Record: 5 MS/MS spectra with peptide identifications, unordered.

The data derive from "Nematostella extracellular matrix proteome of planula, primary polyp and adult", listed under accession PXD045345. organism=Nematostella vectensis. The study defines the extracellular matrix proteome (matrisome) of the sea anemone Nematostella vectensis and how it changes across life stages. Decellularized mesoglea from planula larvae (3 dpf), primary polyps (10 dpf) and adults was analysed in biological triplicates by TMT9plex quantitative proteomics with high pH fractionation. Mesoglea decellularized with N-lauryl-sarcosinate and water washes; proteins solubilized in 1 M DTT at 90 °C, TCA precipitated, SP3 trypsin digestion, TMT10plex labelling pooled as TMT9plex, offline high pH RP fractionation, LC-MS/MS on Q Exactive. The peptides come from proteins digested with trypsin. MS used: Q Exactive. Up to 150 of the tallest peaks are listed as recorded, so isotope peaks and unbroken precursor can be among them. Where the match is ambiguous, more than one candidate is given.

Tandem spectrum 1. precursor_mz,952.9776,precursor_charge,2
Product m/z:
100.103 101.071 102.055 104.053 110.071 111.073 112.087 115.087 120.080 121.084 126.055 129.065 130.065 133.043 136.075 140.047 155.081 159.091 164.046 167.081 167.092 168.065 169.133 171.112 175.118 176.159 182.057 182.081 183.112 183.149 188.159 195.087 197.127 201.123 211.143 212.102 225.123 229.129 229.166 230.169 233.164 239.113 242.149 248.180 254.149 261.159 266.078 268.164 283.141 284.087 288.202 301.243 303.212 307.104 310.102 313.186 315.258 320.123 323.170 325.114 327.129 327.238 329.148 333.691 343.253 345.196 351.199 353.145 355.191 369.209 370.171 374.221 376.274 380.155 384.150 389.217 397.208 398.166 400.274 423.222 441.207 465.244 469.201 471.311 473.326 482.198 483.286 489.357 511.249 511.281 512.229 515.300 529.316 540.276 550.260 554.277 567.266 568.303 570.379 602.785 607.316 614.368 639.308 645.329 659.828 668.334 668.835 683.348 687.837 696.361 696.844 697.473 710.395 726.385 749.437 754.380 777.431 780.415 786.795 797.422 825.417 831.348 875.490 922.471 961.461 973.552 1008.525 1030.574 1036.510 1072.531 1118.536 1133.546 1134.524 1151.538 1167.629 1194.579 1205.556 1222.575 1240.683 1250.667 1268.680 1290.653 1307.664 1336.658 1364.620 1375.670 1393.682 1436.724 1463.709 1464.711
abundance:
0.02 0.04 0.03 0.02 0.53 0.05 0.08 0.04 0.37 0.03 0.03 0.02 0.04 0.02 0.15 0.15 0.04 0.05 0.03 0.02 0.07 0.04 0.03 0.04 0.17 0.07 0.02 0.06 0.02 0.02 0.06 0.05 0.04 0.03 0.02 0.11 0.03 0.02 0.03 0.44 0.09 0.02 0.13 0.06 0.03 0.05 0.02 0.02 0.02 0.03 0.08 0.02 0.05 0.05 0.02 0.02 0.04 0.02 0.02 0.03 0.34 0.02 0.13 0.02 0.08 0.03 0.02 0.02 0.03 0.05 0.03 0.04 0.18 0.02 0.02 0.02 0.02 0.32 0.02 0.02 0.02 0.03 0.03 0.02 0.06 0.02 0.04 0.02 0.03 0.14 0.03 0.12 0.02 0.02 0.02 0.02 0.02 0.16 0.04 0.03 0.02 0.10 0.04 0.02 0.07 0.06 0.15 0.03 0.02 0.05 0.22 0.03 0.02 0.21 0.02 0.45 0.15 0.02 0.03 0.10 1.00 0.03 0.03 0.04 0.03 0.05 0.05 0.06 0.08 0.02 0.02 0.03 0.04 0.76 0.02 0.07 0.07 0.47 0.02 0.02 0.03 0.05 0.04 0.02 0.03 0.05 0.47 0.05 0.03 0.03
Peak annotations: 101.071 int(GA-CO); 110.071 imm(H); 111.073 imm(H)+i; 120.080 imm(F); 121.084 imm(F)+i; 129.065 int(GA); 136.075 imm(Y); 159.091 imm(W); 167.092 int(HG-CO); 171.112 int(LG); 182.081 y1; 195.087 int(HG); 212.102 int(PN); 230.169 tag ion; 233.164 int(IF-CO); 242.149 int(ALG); 261.159 int(IF); 283.141 int(APN); 313.186 int(ALGA); 327.129 int(PND); 329.148 y2; 374.221 b2; 389.217 int(GAIF); 398.166 int(APND); 483.286 a3; 511.249 int(PNDAL); 511.281 b3; 567.266 b9-H2O²⁺; 568.303 b4; 602.785 b10-H2O²⁺; 668.334 b11²⁺; 687.837 b12-H2O²⁺; 696.844 b12²⁺; 726.385 a5; 754.380 b5; 797.422 a6; 825.417 b6; 922.471 b7; 1036.510 b8; 1151.538 b9; 1194.579 a10; 1205.556 b10-NH3; 1222.575 b10; 1463.709 b13; 1464.711 b13+i
Assignment: (tmt)-GSHGWAPNDALGAIFY
ID confidence: very strong, 99%
Matched intensity: 61% | Bond coverage: 14 of 15 | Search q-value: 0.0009 | Observed mass: 1903.941 Da

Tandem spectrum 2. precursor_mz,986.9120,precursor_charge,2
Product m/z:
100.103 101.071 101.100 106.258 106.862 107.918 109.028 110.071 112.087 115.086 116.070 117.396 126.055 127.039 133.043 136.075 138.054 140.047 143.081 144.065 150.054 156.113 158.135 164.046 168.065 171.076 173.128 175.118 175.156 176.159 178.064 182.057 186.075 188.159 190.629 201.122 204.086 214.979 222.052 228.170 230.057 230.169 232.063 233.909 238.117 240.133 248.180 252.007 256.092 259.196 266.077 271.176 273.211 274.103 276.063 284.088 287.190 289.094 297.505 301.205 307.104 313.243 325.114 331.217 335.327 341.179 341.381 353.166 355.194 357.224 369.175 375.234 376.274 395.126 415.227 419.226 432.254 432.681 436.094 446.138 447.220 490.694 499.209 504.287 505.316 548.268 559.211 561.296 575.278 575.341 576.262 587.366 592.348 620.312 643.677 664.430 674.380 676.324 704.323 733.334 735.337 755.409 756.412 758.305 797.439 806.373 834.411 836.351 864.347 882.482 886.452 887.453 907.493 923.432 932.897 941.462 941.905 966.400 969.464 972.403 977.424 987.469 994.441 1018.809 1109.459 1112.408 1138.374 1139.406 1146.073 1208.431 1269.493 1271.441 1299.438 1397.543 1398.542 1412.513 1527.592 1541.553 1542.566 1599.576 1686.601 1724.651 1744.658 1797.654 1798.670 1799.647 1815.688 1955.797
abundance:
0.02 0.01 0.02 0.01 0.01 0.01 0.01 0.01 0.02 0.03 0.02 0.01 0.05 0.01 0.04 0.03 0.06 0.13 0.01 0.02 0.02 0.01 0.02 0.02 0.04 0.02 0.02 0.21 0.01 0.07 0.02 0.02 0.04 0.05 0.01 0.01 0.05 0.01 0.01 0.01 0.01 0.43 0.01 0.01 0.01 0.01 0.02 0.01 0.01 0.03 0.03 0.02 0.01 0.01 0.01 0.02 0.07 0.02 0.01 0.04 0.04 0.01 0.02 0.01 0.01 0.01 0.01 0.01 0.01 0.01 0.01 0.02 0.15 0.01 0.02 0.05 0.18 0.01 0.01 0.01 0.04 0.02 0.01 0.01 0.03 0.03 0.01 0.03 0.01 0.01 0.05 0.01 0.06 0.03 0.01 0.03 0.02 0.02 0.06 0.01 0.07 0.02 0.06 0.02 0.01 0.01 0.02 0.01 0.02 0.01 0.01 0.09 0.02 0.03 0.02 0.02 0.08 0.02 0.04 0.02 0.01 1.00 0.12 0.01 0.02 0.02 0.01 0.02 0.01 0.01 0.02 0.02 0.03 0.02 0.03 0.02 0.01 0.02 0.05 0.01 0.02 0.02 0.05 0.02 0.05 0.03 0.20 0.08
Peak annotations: 101.071 imm(Q); 112.087 imm(R-NH3); 133.043 imm(C(cam)); 175.118 y1; 230.169 tag ion; 256.092 int(EGS-H2O); 259.196 a1; 271.176 y2-NH3; 274.103 int(EGS); 287.190 b1; 357.224 y3-H2O; 375.234 y3; 415.227 y4-NH3; 419.226 a2; 432.254 y4; 436.094 int(C(cam)DC(cam)); 447.220 b2; 548.268 a3; 561.296 y5; 576.262 b3; 674.380 y6; 676.324 a4; 704.323 b4; 834.411 y7; 836.351 a5; 864.347 b5; 977.424 y8-NH3; 994.441 y8; 1109.459 y9; 1139.406 b7; 1269.493 y10; 1271.441 a8; 1299.438 b8; 1397.543 y11; 1412.513 b9; 1541.553 b10
Assignment: (tmt)-GC(cam)Q(deam)QC(cam)DC(cam)C(cam)IEGSLR
ID confidence: strong, 90%
Runners-up: (tmt)-GC(cam)QQ(deam)C(cam)DC(cam)C(cam)IEGSLR, very weak, 10%
Matched intensity: 31% | Bond coverage: 12 of 13 | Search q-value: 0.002 | Observed mass: 1971.809 Da

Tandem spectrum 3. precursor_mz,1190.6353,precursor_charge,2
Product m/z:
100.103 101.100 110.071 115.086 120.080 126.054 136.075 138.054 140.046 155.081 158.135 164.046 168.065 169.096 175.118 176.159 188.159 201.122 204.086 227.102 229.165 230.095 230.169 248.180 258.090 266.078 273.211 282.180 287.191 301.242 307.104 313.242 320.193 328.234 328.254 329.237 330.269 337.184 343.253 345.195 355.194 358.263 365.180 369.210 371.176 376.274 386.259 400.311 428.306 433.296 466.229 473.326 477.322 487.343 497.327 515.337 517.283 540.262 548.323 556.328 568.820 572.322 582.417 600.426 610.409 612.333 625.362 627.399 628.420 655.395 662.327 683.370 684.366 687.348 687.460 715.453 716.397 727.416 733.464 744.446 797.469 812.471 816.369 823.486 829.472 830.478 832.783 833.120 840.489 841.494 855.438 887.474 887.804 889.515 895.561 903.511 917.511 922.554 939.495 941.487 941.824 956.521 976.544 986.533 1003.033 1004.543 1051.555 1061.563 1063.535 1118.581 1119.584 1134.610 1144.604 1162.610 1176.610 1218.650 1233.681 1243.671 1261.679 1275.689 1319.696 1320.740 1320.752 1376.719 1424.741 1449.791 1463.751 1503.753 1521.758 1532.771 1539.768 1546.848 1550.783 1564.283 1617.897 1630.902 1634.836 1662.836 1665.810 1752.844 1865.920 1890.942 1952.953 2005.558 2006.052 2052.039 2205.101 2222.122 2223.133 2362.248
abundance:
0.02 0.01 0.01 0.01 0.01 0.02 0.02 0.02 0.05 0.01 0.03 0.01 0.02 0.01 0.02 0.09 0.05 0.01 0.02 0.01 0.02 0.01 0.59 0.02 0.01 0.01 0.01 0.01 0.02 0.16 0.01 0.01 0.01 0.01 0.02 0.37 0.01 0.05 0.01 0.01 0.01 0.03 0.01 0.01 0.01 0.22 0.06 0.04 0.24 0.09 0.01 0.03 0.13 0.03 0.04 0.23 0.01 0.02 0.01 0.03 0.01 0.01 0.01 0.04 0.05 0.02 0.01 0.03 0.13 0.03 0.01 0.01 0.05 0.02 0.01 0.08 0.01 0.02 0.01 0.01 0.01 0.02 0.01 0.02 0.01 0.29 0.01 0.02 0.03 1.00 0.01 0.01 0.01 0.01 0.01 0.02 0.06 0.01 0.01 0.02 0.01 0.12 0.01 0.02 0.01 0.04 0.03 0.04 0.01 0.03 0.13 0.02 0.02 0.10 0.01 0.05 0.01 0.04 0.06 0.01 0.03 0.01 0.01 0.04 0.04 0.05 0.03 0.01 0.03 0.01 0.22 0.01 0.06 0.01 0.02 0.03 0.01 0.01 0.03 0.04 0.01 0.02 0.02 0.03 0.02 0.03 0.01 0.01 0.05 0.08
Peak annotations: 136.075 imm(Y); 201.122 int(SL); 230.169 tag ion; 301.242 a1; 329.237 b1; 358.263 y1-H2O; 365.180 int(PD(-h2o)GI); 376.274 y1; 400.311 a2; 428.306 b2; 466.229 int(PD(-h2o)GIT); 477.322 y2; 487.343 a3; 497.327 b3-H2O; 515.337 b3; 600.426 a4; 610.409 b4-H2O; 628.420 b4; 687.460 a5; 715.453 b5; 727.416 y5-NH3; 744.446 y5; 812.471 b6-H2O; 823.486 y6-H2O; 830.478 b6; 841.494 y6; 889.515 a7; 917.511 b7; 939.495 y7-NH3; 956.521 y7; 976.544 a8; 986.533 b8-H2O; 1004.543 b8; 1061.563 b9; 1119.584 y8; 1134.610 a10; 1144.604 b10-H2O; 1162.610 b10; 1218.650 y9; 1233.681 a11; 1243.671 b11-H2O; 1261.679 b11; 1319.696 y10; 1376.719 y11; 1424.741 b12; 1463.751 y12; 1521.758 b13-H2O; 1532.771 y13-H2O; 1539.768 b13; 1550.783 y13; 1665.810 y14; 1752.844 y15; 1865.920 y16; 1952.953 y17; 2052.039 y18
Assignment: (tmt)-VVSLSDSSGTVYDPD(-h2o)GITK(tmt)
ID confidence: strong, 85%
Runners-up: something unlisted, very weak, 15%
Matched intensity: 73% | Bond coverage: 16 of 18 | Observed mass: 2379.256 Da

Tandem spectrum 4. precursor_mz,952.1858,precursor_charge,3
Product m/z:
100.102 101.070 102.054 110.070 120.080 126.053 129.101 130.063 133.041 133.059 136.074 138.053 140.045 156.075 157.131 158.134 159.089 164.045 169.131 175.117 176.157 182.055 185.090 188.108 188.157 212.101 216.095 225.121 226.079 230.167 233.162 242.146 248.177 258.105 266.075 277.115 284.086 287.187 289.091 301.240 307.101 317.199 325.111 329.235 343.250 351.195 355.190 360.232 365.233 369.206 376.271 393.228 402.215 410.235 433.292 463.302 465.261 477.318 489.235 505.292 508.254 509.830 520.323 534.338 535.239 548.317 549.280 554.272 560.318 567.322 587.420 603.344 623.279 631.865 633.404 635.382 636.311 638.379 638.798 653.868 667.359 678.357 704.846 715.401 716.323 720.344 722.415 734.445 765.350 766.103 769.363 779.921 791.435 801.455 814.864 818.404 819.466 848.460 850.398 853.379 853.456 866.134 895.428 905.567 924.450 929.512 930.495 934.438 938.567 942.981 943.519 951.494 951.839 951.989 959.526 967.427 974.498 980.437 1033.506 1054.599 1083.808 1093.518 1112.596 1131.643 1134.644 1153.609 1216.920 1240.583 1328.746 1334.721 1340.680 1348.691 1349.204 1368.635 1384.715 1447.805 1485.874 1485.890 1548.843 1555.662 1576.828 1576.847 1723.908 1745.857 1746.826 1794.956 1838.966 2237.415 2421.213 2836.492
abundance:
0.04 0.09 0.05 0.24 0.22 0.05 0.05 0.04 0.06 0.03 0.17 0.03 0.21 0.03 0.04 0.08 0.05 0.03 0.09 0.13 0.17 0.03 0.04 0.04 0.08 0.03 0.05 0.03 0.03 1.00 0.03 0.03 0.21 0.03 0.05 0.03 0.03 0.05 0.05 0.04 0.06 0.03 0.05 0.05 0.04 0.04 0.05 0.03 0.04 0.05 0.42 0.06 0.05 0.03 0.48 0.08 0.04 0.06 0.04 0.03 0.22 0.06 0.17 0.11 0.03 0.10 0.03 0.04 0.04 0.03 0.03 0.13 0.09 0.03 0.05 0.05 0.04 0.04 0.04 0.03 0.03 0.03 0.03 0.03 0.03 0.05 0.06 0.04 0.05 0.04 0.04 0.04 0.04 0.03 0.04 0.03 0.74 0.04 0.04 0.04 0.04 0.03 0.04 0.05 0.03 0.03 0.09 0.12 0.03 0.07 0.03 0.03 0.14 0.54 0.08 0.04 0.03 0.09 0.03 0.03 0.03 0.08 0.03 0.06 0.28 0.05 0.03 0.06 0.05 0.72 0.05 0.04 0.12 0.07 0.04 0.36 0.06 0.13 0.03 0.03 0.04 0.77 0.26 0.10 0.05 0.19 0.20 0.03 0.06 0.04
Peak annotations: 101.070 imm(Q); 102.054 imm(E); 120.080 imm(F); 136.074 imm(Y); 230.167 tag ion; 365.233 a1; 376.271 y1; 393.228 b1; 433.292 y2; 508.254 b2; 509.830 y5²⁺; 548.317 y3; 636.311 b3; 638.379 y7²⁺; 734.445 y9-H2O²⁺; 765.350 b4; 905.567 y4; 951.839 p³⁺; 980.437 b6; 1093.518 b7; 1153.609 b15²⁺; 1240.583 b8; 1368.635 b9; 1485.890 y9
Assignment: (tmt)-YDQESQIFQPIQELK(tmt)DGK(tmt) selected as M+1
ID confidence: very strong, 99%
Matched intensity: 27% | Bond coverage: 14 of 17 | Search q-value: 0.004 | Observed mass: 2853.536 Da (M+1 peak)

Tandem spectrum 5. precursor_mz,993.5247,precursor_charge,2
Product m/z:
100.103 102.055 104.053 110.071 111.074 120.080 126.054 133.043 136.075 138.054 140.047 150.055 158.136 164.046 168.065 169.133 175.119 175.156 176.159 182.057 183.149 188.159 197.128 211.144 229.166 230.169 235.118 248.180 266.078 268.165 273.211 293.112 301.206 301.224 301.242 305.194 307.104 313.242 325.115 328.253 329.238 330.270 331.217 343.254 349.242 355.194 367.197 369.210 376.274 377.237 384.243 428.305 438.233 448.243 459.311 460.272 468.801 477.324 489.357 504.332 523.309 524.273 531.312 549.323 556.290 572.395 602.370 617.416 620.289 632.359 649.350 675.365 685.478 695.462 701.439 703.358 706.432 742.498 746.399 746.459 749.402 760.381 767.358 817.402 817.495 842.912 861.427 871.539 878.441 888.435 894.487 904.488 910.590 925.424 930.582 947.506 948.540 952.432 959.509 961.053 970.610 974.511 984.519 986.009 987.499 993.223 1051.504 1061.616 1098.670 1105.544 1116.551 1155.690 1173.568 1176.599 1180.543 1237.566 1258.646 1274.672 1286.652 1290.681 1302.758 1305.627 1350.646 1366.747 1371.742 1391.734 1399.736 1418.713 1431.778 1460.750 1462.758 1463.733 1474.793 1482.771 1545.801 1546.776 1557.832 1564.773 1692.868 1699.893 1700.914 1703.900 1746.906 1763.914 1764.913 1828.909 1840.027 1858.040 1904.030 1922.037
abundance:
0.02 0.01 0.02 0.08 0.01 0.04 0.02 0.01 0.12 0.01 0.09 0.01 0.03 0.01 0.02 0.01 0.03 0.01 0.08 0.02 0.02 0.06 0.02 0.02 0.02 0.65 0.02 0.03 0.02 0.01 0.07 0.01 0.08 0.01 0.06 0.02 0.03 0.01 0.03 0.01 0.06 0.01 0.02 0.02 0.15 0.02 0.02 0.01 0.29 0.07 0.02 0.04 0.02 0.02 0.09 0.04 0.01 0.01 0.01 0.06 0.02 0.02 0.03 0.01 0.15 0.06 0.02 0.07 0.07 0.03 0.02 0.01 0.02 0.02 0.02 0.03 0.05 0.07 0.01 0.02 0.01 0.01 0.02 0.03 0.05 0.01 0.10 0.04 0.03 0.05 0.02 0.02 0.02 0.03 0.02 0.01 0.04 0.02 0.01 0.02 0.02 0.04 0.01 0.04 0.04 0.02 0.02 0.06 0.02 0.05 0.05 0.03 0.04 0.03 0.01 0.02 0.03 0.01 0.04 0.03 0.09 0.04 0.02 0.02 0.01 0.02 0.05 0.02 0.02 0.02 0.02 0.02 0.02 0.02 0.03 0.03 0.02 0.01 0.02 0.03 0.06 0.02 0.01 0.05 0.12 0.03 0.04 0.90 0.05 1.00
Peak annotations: 102.055 imm(E); 104.053 imm(M); 120.080 imm(F); 230.169 tag ion; 349.242 a1; 376.274 y1; 377.237 b1; 460.272 b2-CH4SO; 504.332 y2; 524.273 b2; 531.312 y7²⁺; 617.416 y3; 632.359 b4-CH4SO; 746.399 b5-CH4SO; 746.459 y4; 817.495 y5; 861.427 b6-CH4SO; 925.424 b6; 948.540 y6; 974.511 b7-CH4SO; 984.519 p-H2O²⁺; 1061.616 y7; 1105.544 b8-CH4SO; 1290.681 y9; 1305.627 b10-CH4SO; 1391.734 y10; 1418.713 b11-CH4SO; 1462.758 y11; 1545.801 y12-CH4SO; 1546.776 b12-CH4SO
Assignment: (tmt)-FM(ox)ATNDLMAELQK(tmt)
ID confidence: strong, 90%
Matched intensity: 27% | Bond coverage: 11 of 12 | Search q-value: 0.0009 | Observed mass: 1985.035 Da